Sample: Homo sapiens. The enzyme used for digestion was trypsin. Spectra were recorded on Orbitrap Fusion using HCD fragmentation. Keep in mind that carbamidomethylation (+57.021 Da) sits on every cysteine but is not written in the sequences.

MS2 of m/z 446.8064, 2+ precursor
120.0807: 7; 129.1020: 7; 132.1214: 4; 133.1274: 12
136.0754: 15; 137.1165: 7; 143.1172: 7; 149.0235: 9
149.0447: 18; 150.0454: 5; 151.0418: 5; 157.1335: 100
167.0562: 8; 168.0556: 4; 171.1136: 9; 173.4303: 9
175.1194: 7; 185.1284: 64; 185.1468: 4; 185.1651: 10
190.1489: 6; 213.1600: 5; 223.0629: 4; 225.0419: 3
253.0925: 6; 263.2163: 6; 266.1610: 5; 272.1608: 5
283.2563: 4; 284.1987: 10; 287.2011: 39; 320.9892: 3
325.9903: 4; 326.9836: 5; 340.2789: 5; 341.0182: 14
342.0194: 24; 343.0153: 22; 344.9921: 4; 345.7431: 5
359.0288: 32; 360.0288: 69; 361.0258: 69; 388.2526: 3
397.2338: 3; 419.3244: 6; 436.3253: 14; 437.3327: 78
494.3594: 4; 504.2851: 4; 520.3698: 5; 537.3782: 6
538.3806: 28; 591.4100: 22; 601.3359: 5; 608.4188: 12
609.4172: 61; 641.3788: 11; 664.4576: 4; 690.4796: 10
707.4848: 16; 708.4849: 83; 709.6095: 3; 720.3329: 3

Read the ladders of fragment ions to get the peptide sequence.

In neutral form, the 2+ precursor at m/z 446.8064 has a mass of 891.598 Da.

y-ion ladder, read starting at the C-terminus, from H2O plus a proton (19.018):
y? 283.2563: +264.2385 = an unassigned stretch
y? 340.2789: +57.0226 = G
y? 437.3327: +97.0538 = P
y? 538.3806: +101.0479 = T
y? 609.4172: +71.0366 = A
y? 708.4849: +99.0677 = V
Last y ion to whole peptide (MH+): 184.12 = maybe A + L/I; order not shown

Take a proton (1.007) as the start and read the b series from the N-terminus:
b2 185.1284: +184.1211 = maybe A + L/I; order not shown
b3 284.1987: +99.0703 = V

Putting the steps together: [gap 184.1211]VATPG[gap 264.2385]. This is not a full sequence.

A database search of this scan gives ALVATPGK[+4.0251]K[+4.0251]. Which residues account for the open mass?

AL accounts for the 184.1211 gap (calc. 184.121).
K[+4.0251]K[+4.0251] accounts for the 264.2385 gap (calc. 264.240).
Whole peptide: calculated 891.599 Da, measured 891.598.

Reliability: 99%
Assignments: y1-H2O at 133.1274, int(VA-CO) at 143.1172, a2 at 157.1335, int(VA) at 171.1136, b2 at 185.1284, int(LV-CO) at 185.1651, int(GK[+4.0251]) at 190.1489, int(LV) at 213.1600, int(VAT) at 272.1608, y2 at 283.2563, b3 at 284.1987, int(PGK[+4.0251]) at 287.2011, y3 at 340.2789, y7-H2O^2 at 345.7431, y4-H2O at 419.3244, y4 at 437.3327, y5-H2O at 520.3698, y5 at 538.3806, y6-H2O at 591.4100, y6 at 609.4172, y7-H2O at 690.4796, y7 at 708.4849